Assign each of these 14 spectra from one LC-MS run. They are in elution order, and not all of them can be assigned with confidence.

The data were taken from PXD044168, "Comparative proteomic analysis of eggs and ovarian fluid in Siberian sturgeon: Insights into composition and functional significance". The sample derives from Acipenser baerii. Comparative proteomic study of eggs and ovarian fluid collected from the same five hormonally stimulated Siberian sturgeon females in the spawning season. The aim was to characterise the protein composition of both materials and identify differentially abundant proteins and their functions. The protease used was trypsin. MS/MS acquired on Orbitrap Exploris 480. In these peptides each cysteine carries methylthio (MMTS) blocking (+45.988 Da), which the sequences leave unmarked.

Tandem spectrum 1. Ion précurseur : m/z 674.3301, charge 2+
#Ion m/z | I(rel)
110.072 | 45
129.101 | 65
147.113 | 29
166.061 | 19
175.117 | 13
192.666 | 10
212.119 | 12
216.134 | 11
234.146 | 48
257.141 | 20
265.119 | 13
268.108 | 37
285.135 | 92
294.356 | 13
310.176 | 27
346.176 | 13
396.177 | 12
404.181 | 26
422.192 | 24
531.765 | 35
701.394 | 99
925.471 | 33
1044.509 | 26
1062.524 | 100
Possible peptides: {"FHHTFSNEISK isolated at M+1": "highly likely, 85%", "something else": "less likely, 15%"}
Elemental formula: C61H87N17O18
Calculated monoisotopic mass: 1345.6415 Da
Intensity explained: 67%
Measured neutral mass: 1346.646 Da (M+1 peak)
Assigned peaks:
110.072 → imm H
129.101 → y1-18
147.113 → y1
216.134 → y2-18
234.146 → y2
257.141 → a2
285.135 → b2
404.181 → b3-18
422.192 → b3
531.765 → y9^2
925.471 → y8
1044.509 → y9-18
1062.524 → y9

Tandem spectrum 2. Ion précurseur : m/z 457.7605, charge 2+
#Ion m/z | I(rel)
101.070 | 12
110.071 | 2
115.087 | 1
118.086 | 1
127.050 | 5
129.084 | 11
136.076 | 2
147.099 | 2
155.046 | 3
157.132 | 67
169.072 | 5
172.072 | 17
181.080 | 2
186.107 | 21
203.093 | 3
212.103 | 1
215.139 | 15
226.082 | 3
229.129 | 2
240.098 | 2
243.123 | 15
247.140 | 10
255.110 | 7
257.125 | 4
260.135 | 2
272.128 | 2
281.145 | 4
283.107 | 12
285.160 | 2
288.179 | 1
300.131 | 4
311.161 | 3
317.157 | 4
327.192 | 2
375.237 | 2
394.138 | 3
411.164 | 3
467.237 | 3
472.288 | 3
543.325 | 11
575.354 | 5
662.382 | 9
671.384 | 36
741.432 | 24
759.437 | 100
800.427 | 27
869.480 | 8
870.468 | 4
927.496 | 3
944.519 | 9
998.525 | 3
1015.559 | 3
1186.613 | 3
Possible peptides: {"IEQARPTV isolated at M+1": "almost certain, 99%"}
Elemental formula: C39H68N12O13
Calculated monoisotopic mass: 912.5029 Da
Intensity explained: 21%
Measured neutral mass: 913.506 Da (M+1 peak)
Assigned peaks:
101.070 → imm Q
118.086 → y1
215.139 → a2
327.192 → y6-18^2
472.288 → y4
543.325 → y5
671.384 → y6
800.427 → y7

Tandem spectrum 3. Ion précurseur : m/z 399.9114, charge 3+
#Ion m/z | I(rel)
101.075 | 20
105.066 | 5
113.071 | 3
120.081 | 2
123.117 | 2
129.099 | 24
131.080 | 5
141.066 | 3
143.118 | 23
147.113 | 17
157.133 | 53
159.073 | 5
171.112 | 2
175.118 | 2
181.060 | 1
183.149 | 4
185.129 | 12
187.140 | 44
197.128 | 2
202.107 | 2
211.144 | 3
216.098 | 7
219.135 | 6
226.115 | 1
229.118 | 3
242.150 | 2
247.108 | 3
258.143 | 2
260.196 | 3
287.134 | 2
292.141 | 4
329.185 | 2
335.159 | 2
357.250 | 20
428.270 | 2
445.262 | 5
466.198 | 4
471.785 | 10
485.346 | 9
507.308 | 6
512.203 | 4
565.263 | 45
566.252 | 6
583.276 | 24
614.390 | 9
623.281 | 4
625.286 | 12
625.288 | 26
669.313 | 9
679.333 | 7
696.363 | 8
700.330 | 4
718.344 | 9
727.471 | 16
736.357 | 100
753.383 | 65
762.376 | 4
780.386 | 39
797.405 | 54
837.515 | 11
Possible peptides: {"ALASQLQ(deam)KPIK": "almost certain, 99%"}
Elemental formula: C54H96N14O16
Calculated monoisotopic mass: 1196.7129 Da
Intensity explained: 21%
Measured neutral mass: 1196.712 Da
Assigned peaks:
147.113 → y1
157.133 → a2
185.129 → b2
260.196 → y2
287.134 → internal ASQ
357.250 → y3
428.270 → y7^2
471.785 → y8^2
485.346 → y4
507.308 → y9^2
614.390 → y5
696.363 → b7-17
727.471 → y6

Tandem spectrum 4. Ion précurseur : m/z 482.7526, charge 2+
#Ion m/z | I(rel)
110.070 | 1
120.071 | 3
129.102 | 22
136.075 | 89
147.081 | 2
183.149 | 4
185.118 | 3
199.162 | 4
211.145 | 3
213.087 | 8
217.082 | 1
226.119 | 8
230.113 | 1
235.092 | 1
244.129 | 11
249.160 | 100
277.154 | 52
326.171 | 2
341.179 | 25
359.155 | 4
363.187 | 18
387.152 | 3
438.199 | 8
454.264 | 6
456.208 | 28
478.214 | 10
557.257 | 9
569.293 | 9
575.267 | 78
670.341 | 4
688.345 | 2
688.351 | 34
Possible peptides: {"YLLPDKDT": "almost certain, 99%"}
Elemental formula: C44H69N9O15
Calculated monoisotopic mass: 963.4913 Da
Intensity explained: 88%
Measured neutral mass: 963.491 Da
Assigned peaks:
136.075 → imm Y
183.149 → internal LP-28
211.145 → internal LP
213.087 → internal PD
217.082 → y2-18
235.092 → y2
244.129 → internal DK
249.160 → a2
277.154 → b2
326.171 → internal LPD
341.179 → internal PDK
359.155 → internal DKD
363.187 → y3
454.264 → internal LPDK
456.208 → internal PDKD
478.214 → y4
557.257 → y5-18
575.267 → y5
670.341 → y6-18
688.351 → y6

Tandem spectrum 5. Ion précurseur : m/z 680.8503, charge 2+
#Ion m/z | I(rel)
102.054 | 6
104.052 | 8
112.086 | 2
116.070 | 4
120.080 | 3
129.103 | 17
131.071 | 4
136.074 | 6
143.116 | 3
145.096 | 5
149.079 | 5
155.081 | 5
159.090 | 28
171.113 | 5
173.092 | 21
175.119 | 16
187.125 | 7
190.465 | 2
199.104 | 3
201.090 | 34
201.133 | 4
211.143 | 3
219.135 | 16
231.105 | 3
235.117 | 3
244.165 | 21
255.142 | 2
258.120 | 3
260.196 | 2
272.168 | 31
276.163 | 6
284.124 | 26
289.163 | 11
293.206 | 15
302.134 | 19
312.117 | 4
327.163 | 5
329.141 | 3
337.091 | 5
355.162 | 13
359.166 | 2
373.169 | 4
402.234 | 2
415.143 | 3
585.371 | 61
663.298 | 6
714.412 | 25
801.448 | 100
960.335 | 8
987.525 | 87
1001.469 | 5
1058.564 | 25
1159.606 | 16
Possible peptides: {"AETAWSEPIVTR isolated at M+1": "almost certain, 99%"}
Elemental formula: C60H94N16O20
Calculated monoisotopic mass: 1358.6830 Da
Intensity explained: 68%
Measured neutral mass: 1359.686 Da (M+1 peak)
Assigned peaks:
102.054 → imm E
112.086 → imm R-17
159.090 → imm W
173.092 → a2
175.119 → y1
201.090 → b2
211.143 → internal PI
276.163 → y2
284.124 → b3-18
302.134 → b3
355.162 → b4-18
373.169 → b4
585.371 → y5
714.412 → y6
801.448 → y7
987.525 → y8
1058.564 → y9
1159.606 → y10

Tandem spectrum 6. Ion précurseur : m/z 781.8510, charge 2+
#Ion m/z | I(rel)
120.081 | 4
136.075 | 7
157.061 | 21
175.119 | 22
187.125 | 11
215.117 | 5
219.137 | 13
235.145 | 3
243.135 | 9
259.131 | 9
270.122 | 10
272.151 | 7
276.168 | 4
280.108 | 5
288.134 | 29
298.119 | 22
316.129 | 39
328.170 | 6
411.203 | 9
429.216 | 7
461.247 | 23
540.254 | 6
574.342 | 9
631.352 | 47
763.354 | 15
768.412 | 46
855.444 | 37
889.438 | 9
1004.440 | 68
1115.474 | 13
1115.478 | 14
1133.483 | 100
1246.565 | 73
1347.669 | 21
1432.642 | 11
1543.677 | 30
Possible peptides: {"EWIECSHGIGQTR isolated at M+1": "almost certain, 99%"}
Elemental formula: C65H100N20O21S2
Calculated monoisotopic mass: 1560.6813 Da
Intensity explained: 73%
Measured neutral mass: 1561.687 Da (M+1 peak)
Assigned peaks:
175.119 → y1
243.135 → internal IE
276.168 → y2
288.134 → a2
298.119 → b2-18
316.129 → b2
411.203 → b3-18
429.216 → b3
461.247 → y4
631.352 → y6
768.412 → y7
855.444 → y8
1004.440 → y9
1115.474 → y10-18
1133.483 → y10
1246.565 → y11
1432.642 → y12

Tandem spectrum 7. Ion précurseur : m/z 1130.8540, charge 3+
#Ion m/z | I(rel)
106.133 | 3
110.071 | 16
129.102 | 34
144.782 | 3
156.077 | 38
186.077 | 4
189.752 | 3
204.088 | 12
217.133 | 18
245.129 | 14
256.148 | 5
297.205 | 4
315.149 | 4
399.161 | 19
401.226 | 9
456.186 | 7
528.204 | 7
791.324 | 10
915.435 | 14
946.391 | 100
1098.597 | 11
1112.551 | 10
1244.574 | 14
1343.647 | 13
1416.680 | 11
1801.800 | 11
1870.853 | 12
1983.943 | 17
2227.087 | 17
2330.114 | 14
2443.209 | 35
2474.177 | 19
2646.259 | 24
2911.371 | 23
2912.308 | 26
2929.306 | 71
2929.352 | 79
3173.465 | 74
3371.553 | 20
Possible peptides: {"SKPFPWGDGNHSLFHNSHVNALPTGYEGGEH isolated at M+2": "more likely than not, 70%", "SKPFPWGDGNHSLFHN(deam)SHVNALPTGYEGGEH isolated at M+1": "less likely, 10%", "SKPFPWGDGN(deam)HSLFHNSHVNALPTGYEGGEH isolated at M+1": "less likely, 5%"}
Deamidation and a 13C precursor both add about 1 Da.
Measured neutral mass: 3389.540 Da (M+2 peak)
Assigned peaks (first sequence):
110.071 → imm H
156.077 → y1
217.133 → internal PF-28
245.129 → internal PF
399.161 → y4
456.186 → internal PWGD
528.204 → y5
915.435 → b8
946.391 → y9
1244.574 → y12
1343.647 → y13
1801.800 → y17-17
2330.114 → b21
2443.209 → b22
2912.308 → y27-17
2929.306 → y27
3173.465 → y29

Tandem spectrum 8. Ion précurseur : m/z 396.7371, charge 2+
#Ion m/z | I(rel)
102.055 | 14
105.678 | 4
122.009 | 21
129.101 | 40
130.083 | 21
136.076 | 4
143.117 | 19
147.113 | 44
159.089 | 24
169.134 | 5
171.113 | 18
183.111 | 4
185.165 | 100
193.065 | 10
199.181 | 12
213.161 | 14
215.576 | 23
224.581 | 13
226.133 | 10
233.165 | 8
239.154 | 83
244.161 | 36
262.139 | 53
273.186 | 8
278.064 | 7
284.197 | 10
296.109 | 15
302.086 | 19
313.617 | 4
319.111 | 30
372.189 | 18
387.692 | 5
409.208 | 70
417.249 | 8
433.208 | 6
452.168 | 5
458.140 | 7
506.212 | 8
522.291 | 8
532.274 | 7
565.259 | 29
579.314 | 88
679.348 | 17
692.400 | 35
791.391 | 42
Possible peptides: {"VLGIFDK isolated at M+1": "almost certain, 99%"}
Elemental formula: C38H62N8O10
Calculated monoisotopic mass: 790.4589 Da
Intensity explained: 49%
Measured neutral mass: 791.460 Da (M+1 peak)
Assigned peaks:
129.101 → y1-18
143.117 → internal LG-28
147.113 → y1
171.113 → internal LG
185.165 → a2
213.161 → b2
262.139 → y2
284.197 → internal LGI
409.208 → y3
433.208 → internal GIFD
522.291 → y4
579.314 → y5
692.400 → y6

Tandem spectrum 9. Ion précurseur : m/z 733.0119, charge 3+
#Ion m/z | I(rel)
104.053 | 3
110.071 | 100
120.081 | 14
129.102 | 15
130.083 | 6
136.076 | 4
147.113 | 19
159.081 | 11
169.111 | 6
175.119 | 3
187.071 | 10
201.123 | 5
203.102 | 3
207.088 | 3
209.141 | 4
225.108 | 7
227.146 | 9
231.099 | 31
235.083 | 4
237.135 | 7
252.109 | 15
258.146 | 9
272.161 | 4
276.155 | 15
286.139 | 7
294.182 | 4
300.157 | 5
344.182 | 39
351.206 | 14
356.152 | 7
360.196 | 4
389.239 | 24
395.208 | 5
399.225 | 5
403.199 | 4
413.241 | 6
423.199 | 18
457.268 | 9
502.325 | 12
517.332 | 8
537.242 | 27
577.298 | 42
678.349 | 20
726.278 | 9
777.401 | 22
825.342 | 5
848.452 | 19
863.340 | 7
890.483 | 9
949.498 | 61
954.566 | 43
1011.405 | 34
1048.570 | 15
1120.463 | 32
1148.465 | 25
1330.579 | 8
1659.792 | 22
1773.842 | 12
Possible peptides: {"DAVHNPICDHVTAVTPEGFK isolated at M+1": "almost certain, 99%"}
Elemental formula: C95H146N26O30S2
Calculated monoisotopic mass: 2195.0140 Da
Intensity explained: 64%
Measured neutral mass: 2196.014 Da (M+1 peak)
Assigned peaks:
110.071 → imm H
120.081 → imm F
129.102 → y1-18
147.113 → y1
187.071 → b2
201.123 → internal VT
209.141 → internal VH-28
237.135 → internal VH
252.109 → internal HN
258.146 → a3
272.161 → internal VTA
286.139 → b3
294.182 → y2
351.206 → y3
395.208 → a4
423.199 → b4
537.242 → b5
577.298 → y5
678.349 → y6
848.452 → y8
949.498 → y9
1011.405 → b9
1048.570 → y10
1120.463 → a10
1148.465 → b10
1330.579 → b12-18
1659.792 → y15
1773.842 → y16

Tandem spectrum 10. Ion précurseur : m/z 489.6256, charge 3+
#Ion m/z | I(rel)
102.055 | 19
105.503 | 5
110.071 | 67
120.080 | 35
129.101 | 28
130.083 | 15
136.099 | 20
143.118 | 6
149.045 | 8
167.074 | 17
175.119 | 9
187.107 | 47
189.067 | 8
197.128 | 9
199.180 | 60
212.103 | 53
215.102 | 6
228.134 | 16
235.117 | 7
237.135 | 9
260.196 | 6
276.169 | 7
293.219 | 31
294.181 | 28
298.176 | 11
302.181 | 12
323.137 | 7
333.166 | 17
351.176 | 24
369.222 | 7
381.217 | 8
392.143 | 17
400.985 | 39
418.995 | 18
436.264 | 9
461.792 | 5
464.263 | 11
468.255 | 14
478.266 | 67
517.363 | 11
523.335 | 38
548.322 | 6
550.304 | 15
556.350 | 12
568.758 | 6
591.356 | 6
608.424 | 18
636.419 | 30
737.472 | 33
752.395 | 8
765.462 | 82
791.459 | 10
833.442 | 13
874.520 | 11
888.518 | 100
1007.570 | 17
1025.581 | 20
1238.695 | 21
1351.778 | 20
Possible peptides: {"LLNVHPSLLPSFK isolated at M+2": "almost certain, 99%"}
Elemental formula: C70H113N17O17
Calculated monoisotopic mass: 1463.8500 Da
Intensity explained: 44%
Measured neutral mass: 1465.855 Da (M+2 peak)
Assigned peaks:
110.071 → imm H
120.080 → imm F
129.101 → y1-18
199.180 → a2
276.169 → y2-18
294.181 → y2
298.176 → internal PSL
351.176 → internal NVH
381.217 → y3
464.263 → internal LNVH
478.266 → y4
591.356 → y5
791.459 → y7
874.520 → b8
888.518 → y8
1007.570 → y9-18
1025.581 → y9
1238.695 → y11
1351.778 → y12

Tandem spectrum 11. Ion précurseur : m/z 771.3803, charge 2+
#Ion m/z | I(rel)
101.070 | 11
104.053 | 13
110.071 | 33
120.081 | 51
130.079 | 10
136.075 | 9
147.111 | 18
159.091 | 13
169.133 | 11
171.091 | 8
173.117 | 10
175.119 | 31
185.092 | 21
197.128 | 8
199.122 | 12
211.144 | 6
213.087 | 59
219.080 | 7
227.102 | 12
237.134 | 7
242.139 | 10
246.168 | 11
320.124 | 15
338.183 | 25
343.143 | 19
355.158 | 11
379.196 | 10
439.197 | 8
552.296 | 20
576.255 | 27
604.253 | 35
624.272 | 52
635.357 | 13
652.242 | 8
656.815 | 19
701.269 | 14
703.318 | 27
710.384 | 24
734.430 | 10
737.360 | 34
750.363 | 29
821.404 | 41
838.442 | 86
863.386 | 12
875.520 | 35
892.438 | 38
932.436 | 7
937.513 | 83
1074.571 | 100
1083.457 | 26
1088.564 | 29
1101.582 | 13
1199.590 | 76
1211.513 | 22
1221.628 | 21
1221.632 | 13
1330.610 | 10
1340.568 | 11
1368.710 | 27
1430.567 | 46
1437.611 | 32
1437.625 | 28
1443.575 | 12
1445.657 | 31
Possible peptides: {"GDFFHVQTLSSFR isolated at M+1": "almost certain, 99%"}
Elemental formula: C71H101N19O20
Calculated monoisotopic mass: 1539.7470 Da
Intensity explained: 36%
Measured neutral mass: 1540.746 Da (M+1 peak)
Assigned peaks:
101.070 → imm Q
110.071 → imm H
120.081 → imm F
175.119 → y1
320.124 → b3
576.255 → a5
604.253 → b5
703.318 → b6
710.384 → y6
838.442 → y7
932.436 → b8
937.513 → y8
1074.571 → y9
1221.632 → y10
1368.710 → y11

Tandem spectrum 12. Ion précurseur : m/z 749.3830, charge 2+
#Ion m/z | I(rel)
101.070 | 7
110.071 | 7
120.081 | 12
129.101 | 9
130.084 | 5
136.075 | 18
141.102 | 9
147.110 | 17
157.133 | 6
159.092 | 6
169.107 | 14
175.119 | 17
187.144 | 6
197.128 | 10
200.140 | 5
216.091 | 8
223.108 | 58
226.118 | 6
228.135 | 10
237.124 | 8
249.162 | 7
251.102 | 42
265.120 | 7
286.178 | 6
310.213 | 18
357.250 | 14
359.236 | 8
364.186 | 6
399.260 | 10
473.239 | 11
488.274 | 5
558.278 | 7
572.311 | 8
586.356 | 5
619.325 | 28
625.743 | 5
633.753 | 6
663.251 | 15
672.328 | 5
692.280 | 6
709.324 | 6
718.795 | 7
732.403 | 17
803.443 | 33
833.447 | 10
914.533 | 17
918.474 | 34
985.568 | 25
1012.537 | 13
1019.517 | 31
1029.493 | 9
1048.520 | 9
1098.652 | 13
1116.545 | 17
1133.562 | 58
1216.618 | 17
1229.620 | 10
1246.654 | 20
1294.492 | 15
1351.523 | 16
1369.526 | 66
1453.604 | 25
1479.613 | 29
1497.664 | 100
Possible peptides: {"SYLNTDAIMEAIR isolated at M+1": "highly likely, 90%"}
Elemental formula: C64H105N17O22S
Calculated monoisotopic mass: 1495.7341 Da
Intensity explained: 39%
Measured neutral mass: 1496.751 Da (M+1 peak)
Assigned peaks:
136.075 → imm Y
175.119 → y1
223.108 → a2
251.102 → b2
359.236 → y3
364.186 → b3
488.274 → y4
558.278 → y10-18^2
619.325 → y5
732.403 → y6
803.443 → y7
918.474 → y8
1019.517 → y9
1116.545 → y10-17
1133.562 → y10
1229.620 → y11-17
1246.654 → y11

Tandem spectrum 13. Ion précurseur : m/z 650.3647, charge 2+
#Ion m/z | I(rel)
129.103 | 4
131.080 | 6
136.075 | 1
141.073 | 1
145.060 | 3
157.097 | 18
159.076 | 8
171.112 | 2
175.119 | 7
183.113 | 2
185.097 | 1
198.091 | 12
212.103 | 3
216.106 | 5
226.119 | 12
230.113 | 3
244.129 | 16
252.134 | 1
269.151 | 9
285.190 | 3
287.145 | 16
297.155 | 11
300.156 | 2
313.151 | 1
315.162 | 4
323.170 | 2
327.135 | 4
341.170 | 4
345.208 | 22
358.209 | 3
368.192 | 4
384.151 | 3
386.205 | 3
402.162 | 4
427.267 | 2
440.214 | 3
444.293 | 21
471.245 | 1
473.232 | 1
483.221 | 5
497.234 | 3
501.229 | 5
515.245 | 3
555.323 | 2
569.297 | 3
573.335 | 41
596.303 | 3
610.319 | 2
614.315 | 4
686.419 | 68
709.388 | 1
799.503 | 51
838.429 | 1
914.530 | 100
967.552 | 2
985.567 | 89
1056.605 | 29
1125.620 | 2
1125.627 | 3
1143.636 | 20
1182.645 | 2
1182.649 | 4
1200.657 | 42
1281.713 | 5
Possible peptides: {"VGSAADLLEVGLR": "almost certain, 99%"}
Elemental formula: C56H98N16O19
Calculated monoisotopic mass: 1298.7194 Da
Intensity explained: 84%
Measured neutral mass: 1298.715 Da
Assigned peaks:
129.103 → a2
131.080 → internal SA-28
145.060 → internal GS
157.097 → b2
159.076 → internal SA
171.112 → internal GL
175.119 → y1
212.103 → internal SAA-18
226.119 → b3-18
230.113 → internal SAA
244.129 → b3
297.155 → b4-18
300.156 → internal ADL
315.162 → b4
358.209 → a5
368.192 → b5-18
386.205 → b5
427.267 → y4-17
444.293 → y4
471.245 → internal DLLE
473.232 → a6
483.221 → b6-18
501.229 → b6
555.323 → y5-18
573.335 → y5
596.303 → b7-18
614.315 → b7
686.419 → y6
709.388 → b8-18
799.503 → y7
838.429 → b9-18
914.530 → y8
967.552 → y9-18
985.567 → y9
1056.605 → y10
1125.620 → b12
1125.627 → y11-18
1143.636 → y11
1182.649 → y12-18
1200.657 → y12

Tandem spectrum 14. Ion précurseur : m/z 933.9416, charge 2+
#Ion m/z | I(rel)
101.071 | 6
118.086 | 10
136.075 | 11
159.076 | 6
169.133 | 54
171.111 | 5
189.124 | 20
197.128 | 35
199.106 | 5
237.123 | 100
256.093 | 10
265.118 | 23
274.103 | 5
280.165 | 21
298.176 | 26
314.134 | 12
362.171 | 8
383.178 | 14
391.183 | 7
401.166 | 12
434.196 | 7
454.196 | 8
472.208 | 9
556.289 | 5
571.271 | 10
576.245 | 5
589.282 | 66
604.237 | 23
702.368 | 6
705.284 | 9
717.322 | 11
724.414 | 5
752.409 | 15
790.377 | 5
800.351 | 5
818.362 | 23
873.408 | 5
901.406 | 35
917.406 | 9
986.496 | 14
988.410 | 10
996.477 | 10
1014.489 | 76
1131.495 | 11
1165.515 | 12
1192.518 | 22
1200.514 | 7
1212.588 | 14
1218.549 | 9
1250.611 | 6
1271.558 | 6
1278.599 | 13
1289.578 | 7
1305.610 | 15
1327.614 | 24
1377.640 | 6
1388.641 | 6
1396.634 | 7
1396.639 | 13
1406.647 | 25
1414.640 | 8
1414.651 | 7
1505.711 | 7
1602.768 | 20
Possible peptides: {"TYPVTIGFHCLPTDSAV": "almost certain, 99%"}
Elemental formula: C84H127N19O25S2
Calculated monoisotopic mass: 1865.8692 Da
Intensity explained: 47%
Measured neutral mass: 1865.869 Da
Assigned peaks:
118.086 → y1
136.075 → imm Y
171.111 → y2-18
189.124 → y2
237.123 → a2
256.093 → internal DSA-18
265.118 → b2
274.103 → internal DSA
280.165 → internal PVT-18
298.176 → internal PVT
314.134 → internal PTD
362.171 → b3
391.183 → y4
401.166 → internal PTDS
571.271 → y6-18
589.282 → y6
702.368 → y7
1165.515 → b10
1192.518 → y11
1250.611 → a11
1278.599 → b11
1305.610 → y12
1388.641 → y13-18
1406.647 → y13
1505.711 → y14
1602.768 → y15